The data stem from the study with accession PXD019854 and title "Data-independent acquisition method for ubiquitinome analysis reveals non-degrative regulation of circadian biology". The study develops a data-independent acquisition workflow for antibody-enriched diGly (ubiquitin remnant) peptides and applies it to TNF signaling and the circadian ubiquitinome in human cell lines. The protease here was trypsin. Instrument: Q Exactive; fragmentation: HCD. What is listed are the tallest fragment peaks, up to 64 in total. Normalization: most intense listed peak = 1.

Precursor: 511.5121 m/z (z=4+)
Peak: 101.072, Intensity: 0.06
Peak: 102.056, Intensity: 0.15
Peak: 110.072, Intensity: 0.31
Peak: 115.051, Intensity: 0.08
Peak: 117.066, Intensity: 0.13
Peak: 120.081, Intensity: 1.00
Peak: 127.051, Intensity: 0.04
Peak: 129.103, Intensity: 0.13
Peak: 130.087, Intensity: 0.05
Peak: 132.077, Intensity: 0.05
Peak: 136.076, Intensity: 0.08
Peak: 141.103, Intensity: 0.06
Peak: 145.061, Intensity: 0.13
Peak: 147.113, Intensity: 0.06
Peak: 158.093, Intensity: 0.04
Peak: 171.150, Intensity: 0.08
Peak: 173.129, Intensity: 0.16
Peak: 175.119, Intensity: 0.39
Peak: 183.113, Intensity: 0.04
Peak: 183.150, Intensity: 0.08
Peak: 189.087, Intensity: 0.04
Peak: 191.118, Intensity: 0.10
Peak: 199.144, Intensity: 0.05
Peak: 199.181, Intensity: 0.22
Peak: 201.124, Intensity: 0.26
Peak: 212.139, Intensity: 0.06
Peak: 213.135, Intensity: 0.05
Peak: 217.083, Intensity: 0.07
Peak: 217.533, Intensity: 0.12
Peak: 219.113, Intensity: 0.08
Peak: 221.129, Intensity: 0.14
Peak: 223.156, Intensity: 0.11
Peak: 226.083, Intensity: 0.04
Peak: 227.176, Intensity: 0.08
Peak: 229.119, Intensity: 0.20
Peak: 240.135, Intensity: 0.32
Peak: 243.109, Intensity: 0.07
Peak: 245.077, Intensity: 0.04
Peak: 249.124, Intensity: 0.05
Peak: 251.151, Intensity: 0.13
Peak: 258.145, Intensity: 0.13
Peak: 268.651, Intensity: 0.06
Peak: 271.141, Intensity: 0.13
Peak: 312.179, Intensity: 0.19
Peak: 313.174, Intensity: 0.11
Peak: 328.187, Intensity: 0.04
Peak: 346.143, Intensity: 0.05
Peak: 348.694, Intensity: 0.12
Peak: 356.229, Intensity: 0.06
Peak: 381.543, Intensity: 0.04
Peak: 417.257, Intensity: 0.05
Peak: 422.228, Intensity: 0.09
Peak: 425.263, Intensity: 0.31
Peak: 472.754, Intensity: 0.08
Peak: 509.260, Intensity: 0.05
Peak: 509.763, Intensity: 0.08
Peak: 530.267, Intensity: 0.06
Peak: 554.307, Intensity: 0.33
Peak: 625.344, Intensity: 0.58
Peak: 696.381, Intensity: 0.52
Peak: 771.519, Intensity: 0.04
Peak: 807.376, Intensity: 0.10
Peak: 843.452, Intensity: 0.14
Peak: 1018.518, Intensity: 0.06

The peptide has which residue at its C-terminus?
Arginine [R].

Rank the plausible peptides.
#1 GSILK(+114.04)NQEDTFAAELHR (very strong)

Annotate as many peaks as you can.
120.081: imm F, 625.344: y5, 696.381: y6, 175.119: y1, 554.307: y4, 240.135: b3-H2O, 425.263: y3, 110.072: imm H, 201.124: internal SI, 199.181: internal IL-CO, 312.179: y2, 173.129: internal SI-CO, 102.056: imm E, 843.452: y7, 221.129: internal TF-CO, 251.151: internal LH, 145.061: b2, 258.145: b3, 117.066: a2, 348.694: y6++, 223.156: internal LH-CO, 313.174: y5++, 191.118: internal FA-CO, 422.228: y7++, 227.176: internal IL, 219.113: internal FA, 472.754: y8++, 243.109: internal NQ, 217.083: internal DT, 101.072: imm Q, 530.267: y9++, 268.651: y4-H2O++, 356.229: internal LK(+114.04), 249.124: internal TF, 213.135: y3++, 183.113: internal SI-H2O, 158.093: y1-NH3, 127.051: b2-H2O, 245.077: internal ED, 189.087: internal DT-CO

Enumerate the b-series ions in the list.
b2 and b3.

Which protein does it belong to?
Gamma-tubulin complex component 4 (TUBGCP4, Q9UGJ1), residues 297 to 313.

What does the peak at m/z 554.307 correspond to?
The peak at m/z 554.307 belongs to y4, i.e. the last 4 residues (ELHR), charge 1+.

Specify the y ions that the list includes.
y1, y2, y3, y4, y5, y6, y7, y8 and y9.